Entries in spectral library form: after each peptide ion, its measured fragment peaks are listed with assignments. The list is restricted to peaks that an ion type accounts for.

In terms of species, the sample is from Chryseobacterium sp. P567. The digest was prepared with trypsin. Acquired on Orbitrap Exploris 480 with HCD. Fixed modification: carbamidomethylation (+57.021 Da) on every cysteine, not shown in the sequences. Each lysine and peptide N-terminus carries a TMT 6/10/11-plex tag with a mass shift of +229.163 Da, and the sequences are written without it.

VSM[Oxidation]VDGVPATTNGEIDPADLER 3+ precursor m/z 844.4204
1) 141.102 [11] = internal PA-CO
2) 169.097 [18] = internal PA
3) 175.119 [13] = y1
4) 230.170 [6] = cleaved tag
5) 252.134 [10] = internal PAT-H2O
6) 270.144 [11] = internal PAT
7) 284.123 [4] = internal DPA
8) 304.161 [4] = y2
9) 329.238 [6] = b1
10) 416.270 [4] = b2
11) 417.245 [18] = y3
12) 532.272 [4] = y4
13) 542.257 [3] = internal PATTNG
14) 563.305 [13] = b3
15) 662.373 [6] = b4
16) 683.334 [3] = y6-NH3
17) 700.361 [100] = y6
18) 713.401 [9] = b5-CH4SO
19) 770.423 [19] = b6-CH4SO
20) 777.400 [12] = b5
21) 791.375 [4] = y15-NH3 2+
22) 815.387 [17] = y7
23) 834.421 [39] = b6
24) 869.491 [21] = b7-CH4SO
25) 905.494 [23] = a7
26) 928.471 [16] = y8
27) 933.489 [58] = b7
28) 1057.513 [4] = y9
29) 1101.578 [4] = b9
30) 1114.535 [14] = y10
31) 1228.578 [9] = y11
32) 1329.627 [6] = y12
33) 1598.767 [5] = y15
Conf.: firm

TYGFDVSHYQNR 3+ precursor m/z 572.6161
1) 110.071 [79] = imm H
2) 120.081 [89] = imm F
3) 136.076 [19] = imm Y
4) 158.092 [6] = y1-NH3
5) 175.119 [17] = y1
6) 225.098 [13] = internal SH
7) 230.170 [25] = cleaved tag
8) 331.218 [12] = b1
9) 359.175 [28] = y5 2+
10) 402.691 [11] = y6 2+
11) 417.220 [21] = y3
12) 494.281 [11] = b2
13) 551.302 [43] = b3
14) 580.283 [72] = y4
15) 670.374 [8] = a4
16) 698.370 [18] = b4
17) 717.341 [30] = y5
18) 804.373 [39] = y6
19) 813.396 [100] = b5
20) 903.439 [7] = y7
21) 912.462 [12] = b6
22) 981.488 [10] = b7-H2O
23) 999.497 [19] = b7
Conf.: firm

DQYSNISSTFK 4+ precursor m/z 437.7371
1) 120.081 [95] = imm F
2) 136.076 [84] = imm Y
3) 200.139 [17] = internal NI-CO
4) 201.124 [4] = internal IS
5) 202.080 [24] = internal SN
6) 228.135 [5] = internal NI
7) 230.170 [15] = cleaved tag
8) 262.176 [8] = y2 2+
9) 315.166 [5] = internal SNI
10) 345.197 [20] = b1
11) 376.276 [100] = y1
12) 445.261 [12] = a2
13) 473.256 [65] = b2
14) 523.344 [43] = y2
15) 608.325 [7] = a3
16) 624.392 [8] = y3
17) 636.319 [22] = b3
18) 705.342 [6] = b4-H2O
19) 711.424 [9] = y4
20) 723.352 [9] = b4
21) 798.455 [16] = y5
22) 819.383 [6] = b5-H2O
23) 820.375 [5] = b5-NH3
24) 837.393 [35] = b5
Conf.: firm